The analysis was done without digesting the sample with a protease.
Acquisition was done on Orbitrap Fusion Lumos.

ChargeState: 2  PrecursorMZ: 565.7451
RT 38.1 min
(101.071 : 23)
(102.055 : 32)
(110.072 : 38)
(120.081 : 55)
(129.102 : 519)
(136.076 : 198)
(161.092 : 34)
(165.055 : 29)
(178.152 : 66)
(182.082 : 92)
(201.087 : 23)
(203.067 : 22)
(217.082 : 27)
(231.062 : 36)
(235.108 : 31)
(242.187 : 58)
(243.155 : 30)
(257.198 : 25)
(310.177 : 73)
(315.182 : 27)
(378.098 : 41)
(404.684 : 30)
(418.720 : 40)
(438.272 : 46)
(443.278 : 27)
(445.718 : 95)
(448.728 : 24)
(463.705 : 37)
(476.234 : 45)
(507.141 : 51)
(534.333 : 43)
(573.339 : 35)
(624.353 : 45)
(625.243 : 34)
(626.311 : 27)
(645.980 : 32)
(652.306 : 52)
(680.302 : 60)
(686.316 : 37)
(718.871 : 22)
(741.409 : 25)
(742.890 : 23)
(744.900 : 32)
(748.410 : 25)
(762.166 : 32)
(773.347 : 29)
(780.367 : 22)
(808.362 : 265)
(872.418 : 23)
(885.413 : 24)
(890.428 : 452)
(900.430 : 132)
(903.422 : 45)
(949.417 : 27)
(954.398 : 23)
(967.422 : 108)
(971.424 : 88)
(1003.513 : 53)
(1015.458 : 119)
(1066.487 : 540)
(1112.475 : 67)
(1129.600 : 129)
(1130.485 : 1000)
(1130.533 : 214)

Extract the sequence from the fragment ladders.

The precursor ion (m/z 565.7451, charge 2+) has a neutral mass of 1129.476 Da.

y ions in order from the C-terminus, measured from water plus a proton (19.018):
y1 182.082: +163.064 = Y
y2 310.177: +128.095 = K
y3 438.272: +128.095 = K
y4 624.353: +186.081 = W
y6 900.430: +276.077 = a gap that fits E + M(+15.99) (order open)
y7 1015.458: +115.028 = D
Last y -> MH+ (whole peptide): 115.02 = D

Starting from a proton (1.007), the b series reads from the N-terminus:
b2 231.062: +230.055 = possibly D + D
b3 378.098: +147.036 = M(+15.99)
b4 507.141: +129.043 = E
b 949.417: +442.276 = a gap (residues unknown)
Final b -> MH+ less water: 163.06 = Y

The matched peptide is DDM[Oxidation]EWKKY, calculated mass 1129.475 Da.

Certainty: 99%
Peak identities: 182.08 is y1; 310.18 is y2; 438.27 is y3; 624.35 is y4; 900.43 is y6; 1015.46 is y7; 231.06 is b2; 378.10 is b3; 507.14 is b4; 949.42 is b7; 885.41 is b7-CH4SO; 203.07 is a2; 1130.49 is p; 102.06 is immonium E; 136.08 is immonium Y